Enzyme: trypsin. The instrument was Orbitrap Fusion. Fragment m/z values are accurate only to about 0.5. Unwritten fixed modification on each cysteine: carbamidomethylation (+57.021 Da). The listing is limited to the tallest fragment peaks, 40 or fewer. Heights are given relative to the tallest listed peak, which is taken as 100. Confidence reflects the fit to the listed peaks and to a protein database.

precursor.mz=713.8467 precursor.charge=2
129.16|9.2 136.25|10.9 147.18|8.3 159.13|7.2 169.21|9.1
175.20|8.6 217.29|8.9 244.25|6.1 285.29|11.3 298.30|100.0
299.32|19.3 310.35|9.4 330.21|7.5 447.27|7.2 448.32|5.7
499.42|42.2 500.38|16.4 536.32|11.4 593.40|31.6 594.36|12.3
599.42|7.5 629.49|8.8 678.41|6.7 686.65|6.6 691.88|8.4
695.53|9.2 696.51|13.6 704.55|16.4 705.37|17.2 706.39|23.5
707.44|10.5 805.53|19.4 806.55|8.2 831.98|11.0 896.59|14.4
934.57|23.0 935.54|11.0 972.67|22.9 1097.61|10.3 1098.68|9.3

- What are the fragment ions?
  y1	147.18
y2	310.35
y4	536.32
y5	593.40
y6	706.39
y7	805.53
y8	934.57
y9	1097.61
y12++	678.41
b2	159.13
b4	330.21
y1-H2O	129.16
Y immonium	136.25
y5 iso1	594.36
y6 iso1	707.44
y7 iso1	806.55
y8 iso1	935.54

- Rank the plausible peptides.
  ASGNYEVLGPEYK
Chance of being right: 99%
Not ruled out: none found